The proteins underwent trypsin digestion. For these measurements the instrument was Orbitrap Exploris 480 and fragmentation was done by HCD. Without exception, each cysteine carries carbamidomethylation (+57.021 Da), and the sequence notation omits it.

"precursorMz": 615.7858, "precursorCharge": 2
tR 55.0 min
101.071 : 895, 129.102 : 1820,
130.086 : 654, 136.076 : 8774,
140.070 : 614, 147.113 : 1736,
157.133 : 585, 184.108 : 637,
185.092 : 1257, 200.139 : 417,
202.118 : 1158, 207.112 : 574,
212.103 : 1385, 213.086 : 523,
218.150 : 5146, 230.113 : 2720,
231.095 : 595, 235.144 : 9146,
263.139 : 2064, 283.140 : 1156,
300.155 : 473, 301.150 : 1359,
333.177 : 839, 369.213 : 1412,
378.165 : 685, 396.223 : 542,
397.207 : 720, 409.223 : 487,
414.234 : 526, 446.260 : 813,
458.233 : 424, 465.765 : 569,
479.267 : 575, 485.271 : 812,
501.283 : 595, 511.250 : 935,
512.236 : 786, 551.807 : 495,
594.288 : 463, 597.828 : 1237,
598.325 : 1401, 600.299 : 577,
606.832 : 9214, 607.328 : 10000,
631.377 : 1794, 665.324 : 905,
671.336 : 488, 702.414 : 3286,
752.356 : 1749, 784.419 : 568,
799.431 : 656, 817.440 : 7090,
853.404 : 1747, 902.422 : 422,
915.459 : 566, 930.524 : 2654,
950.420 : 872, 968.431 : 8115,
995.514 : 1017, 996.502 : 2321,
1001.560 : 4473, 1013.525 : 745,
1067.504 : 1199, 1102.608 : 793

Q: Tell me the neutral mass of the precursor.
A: Taking the proton mass 1.00728 off the m/z and then multiplying by 2 gives 1229.557 Da.

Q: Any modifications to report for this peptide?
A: Modifications to report: none.

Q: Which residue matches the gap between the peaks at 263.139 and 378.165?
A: Gap of 115.026 observed, consistent with residue mass 115.027 for aspartate (D).

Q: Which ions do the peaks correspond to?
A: y1 +K (147.113); y2 +A (218.150); y5 +DNF (594.288); y6 +A (665.324); y7 +S (752.356); y8 +T (853.404); y9 +D (968.431); y10 +V (1067.504); b2 +YV (263.139); b3 +D (378.165); y1-H2O (129.102); y1-NH3 (130.086); y2-H2O (200.139); y9-H2O (950.420); a2 (235.144); imm Y (136.076)

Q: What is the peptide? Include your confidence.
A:
* YVDTSADNFAK [99%]

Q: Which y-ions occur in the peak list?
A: y1, y2, y5, y6, y7, y8, y9 and y10.